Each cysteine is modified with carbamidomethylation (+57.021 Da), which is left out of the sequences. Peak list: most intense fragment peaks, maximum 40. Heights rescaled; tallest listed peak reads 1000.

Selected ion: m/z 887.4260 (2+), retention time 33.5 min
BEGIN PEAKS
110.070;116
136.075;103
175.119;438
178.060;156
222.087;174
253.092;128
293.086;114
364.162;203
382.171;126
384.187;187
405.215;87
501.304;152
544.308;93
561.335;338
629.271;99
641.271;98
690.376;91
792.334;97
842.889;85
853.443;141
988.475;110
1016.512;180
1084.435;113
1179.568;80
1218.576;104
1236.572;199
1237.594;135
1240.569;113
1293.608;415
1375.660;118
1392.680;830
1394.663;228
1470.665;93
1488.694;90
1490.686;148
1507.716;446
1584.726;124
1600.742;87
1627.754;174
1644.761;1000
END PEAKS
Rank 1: [Dimethyl]-THDVGGYYYEK[Dimethyl]TER
Probability: 90%
Not ruled out: n/a
Mods: dimethylation on the N-terminus and dimethylation on K11; Molecular formula: C80H116N20O26; Precursor mass error: +0.3 ppm; Cleavages seen: 12 of 13; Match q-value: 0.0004; Source protein: Microtubule-associated protein 1B (Map1b, P14873); Protein positions: 1894-1907; Protein's organism: Mus musculus; Residues the ladder does not order: T12-E13
Peak assignments: 175.119 = y1; 405.215 = y3; 561.335 = y4; 690.376 = y5; 853.443 = y6; 1016.512 = y7; 1179.568 = y8; 1236.572 = y9; 1293.608 = y10; 1392.680 = y11; 1507.716 = y12; 1644.761 = y13; 382.171 = b3; 544.308 = y4-NH3; 1218.576 = y9-H2O; 1375.660 = y11-NH3; 1490.686 = y12-NH3; 1627.754 = y13-NH3; 364.162 = b3-H2O; 253.092 = int HD; 110.070 = imm. H; 136.075 = imm. Y

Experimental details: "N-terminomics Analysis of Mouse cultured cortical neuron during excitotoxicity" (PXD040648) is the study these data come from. The analysed material came from Mus musculus. The study asks which neuronal proteins are proteolytically processed during glutamate-induced excitotoxicity, using N-terminomics (TAILS) on cultured mouse cortical neurons. Untreated neurons and neurons treated with 100 µM glutamate, with or without 20 µM calpeptin, for 30 or 240 min were differentially dimethyl-labelled and combined 1:1, in three biological replicates. These runs appear to be fractions of a calpeptin plus glutamate, 240 min, replicate 3 mix. Sample details: strain: C57BL/6; material: primary cortical neurons (embryonic, 7 days in vitro); medium: neurobasal medium with B27; extract: N-terminal peptide enrichment (TAILS); fraction: fraction 2. Peptides were produced with trypsin as the protease. Spectra from LTQ Orbitrap, fragmentation method HCD.